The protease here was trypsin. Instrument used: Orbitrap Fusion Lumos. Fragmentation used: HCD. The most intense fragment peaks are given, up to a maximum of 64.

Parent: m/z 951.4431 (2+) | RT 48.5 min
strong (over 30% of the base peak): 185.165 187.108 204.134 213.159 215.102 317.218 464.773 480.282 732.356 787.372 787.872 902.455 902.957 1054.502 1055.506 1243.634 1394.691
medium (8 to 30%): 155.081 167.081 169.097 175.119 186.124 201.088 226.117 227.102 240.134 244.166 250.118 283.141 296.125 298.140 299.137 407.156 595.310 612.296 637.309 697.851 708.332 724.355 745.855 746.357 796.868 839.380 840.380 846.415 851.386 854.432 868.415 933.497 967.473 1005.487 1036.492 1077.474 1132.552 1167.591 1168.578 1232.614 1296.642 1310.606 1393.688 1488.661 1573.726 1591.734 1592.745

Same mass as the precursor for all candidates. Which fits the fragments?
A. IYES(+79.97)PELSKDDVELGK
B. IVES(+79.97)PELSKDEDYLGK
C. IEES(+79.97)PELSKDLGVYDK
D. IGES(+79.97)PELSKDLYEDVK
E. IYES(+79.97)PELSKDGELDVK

B
b and y ions with a match: 3 for A, 12 for B, 0 for C, 0 for D and 1 for E.

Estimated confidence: almost certain
Labelled peaks: y2 (204.134), a2 (185.165), y2-17 (187.108), y3 (317.218), b2 (213.159), y9 isotope (1055.506), precursor-98^2 (902.455), y9 (1054.502), y4 (480.282), y12 isotope (1394.691), y10 (1167.591), y7 isotope (840.380), y12 (1393.688), y7 (839.380), y6 (724.355), y14-98 isotope (1592.745), y5 (595.310), y2-18 (186.124), y14-98 (1591.734), y8 (967.473), y9-18 (1036.492), y11 (1296.642)